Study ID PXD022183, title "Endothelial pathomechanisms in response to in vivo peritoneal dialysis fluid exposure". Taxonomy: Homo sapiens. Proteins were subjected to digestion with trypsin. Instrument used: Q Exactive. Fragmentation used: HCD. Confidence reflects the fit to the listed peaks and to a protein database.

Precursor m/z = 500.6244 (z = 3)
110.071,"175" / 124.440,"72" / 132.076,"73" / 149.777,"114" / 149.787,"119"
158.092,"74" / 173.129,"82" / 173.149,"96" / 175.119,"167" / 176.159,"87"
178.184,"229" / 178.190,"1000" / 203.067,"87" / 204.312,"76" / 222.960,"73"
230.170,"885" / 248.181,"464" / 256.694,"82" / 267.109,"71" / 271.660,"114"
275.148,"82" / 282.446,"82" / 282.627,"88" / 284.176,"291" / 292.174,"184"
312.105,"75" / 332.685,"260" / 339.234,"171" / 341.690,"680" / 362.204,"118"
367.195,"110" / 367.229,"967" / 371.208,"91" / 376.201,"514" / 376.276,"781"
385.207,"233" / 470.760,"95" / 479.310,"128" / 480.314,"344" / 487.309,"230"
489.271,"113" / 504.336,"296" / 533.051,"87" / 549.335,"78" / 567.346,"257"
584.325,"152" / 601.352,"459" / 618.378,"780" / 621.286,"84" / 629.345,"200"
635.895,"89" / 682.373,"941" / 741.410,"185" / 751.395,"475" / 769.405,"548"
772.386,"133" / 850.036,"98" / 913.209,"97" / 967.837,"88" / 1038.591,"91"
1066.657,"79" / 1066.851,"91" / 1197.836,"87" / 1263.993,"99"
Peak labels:
m/z 376.276: y1
m/z 504.336: y2
m/z 618.378: y3
m/z 367.229: b1
m/z 480.314: b2
m/z 567.346: b3
m/z 284.176: b3++
m/z 682.373: b4
m/z 341.690: b4++
m/z 769.405: b5
m/z 385.207: b5++
m/z 487.309: y2-NH3
m/z 601.352: y3-NH3
m/z 549.335: b3-H2O
m/z 332.685: b4-H2O++
m/z 751.395: b5-H2O
m/z 376.201: b5-H2O++
m/z 339.234: a1
m/z 741.410: a5
m/z 203.067: int. SD
m/z 110.071: imm H
m/z 230.170: intact tag
Match: [TMT6plex]-HLSDSINQK[TMT6plex], very strong, 99%
PTMs: a TMT 6/10/11-plex tag on the N-terminus and a TMT 6/10/11-plex tag on K9
Elemental formula: C59[13C]8H112N16[15N]2O20
Theoretical neutral mass: 1498.8509 Da
Precursor mass error: +0.3 ppm
Intensity explained: 63%
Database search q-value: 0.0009
Precursor neutral mass: 1498.851 Da
Residues whose order the peaks leave open: none